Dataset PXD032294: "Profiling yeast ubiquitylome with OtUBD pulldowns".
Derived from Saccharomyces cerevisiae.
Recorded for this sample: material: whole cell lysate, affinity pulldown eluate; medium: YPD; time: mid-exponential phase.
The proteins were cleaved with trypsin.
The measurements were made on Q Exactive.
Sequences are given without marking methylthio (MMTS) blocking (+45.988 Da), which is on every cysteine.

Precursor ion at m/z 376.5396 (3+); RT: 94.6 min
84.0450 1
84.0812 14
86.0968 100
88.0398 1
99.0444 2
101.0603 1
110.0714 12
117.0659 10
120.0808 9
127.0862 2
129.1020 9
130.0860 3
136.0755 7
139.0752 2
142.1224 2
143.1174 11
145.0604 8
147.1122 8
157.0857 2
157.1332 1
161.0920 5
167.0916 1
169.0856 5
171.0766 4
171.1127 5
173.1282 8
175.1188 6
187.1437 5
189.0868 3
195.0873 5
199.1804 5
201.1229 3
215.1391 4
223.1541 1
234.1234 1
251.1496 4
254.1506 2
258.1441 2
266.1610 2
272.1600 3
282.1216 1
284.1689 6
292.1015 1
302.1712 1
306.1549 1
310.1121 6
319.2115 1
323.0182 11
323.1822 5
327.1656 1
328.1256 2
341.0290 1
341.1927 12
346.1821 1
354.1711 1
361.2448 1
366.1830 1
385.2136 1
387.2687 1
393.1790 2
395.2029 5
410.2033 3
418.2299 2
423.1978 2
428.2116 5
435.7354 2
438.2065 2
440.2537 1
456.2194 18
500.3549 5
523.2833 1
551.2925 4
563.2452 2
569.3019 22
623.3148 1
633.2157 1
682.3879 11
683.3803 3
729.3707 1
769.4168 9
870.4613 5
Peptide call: SGLTSLLDGHK (99%)
Molecular formula: C48H82N14O17; Theoretical neutral mass: 1126.5982 Da; Mass error: -1.1 ppm; Bond coverage: 9 of 10; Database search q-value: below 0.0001; Protein match: GPI transamidase component GPI16 (GPI16, P38875); Residues whose order the peaks leave open: S1-G2
Annotated peaks: immonium L/I (86.0968), y5 (569.3019), y4 (456.2194), immonium K-NH3 (84.0812), y3 (341.1927), immonium H (110.0714), int(GL-CO) (143.1174), y6 (682.3879), a2 (117.0659), y7 (769.4168), y1-H2O (129.1020), b2 (145.0604), int(SL-CO) (173.1282), y1 (147.1122), y2 (284.1689), int(DGH) (310.1121), int(GH) (195.0873), int(TS-CO) (161.0920), b5-H2O (428.2116), y3-H2O (323.1822), int(GL) (171.1127), int(LT-CO) (187.1437), y8 (870.4613), int(LT) (215.1391), y5-H2O (551.2925), int(TS-H2O) (171.0766), int(SL) (201.1229), int(TS) (189.0868), y1-NH3 (130.0860), int(GLT) (272.1600), int(GLT-H2O) (254.1506), int(LDGH) (423.1978), b3 (258.1441), y2-H2O (266.1610), y8++ (435.7354), y4-H2O (438.2065), immonium D (88.0398), int(LTS) (302.1712), y7++ (385.2136), int(GH-CO) (167.0916)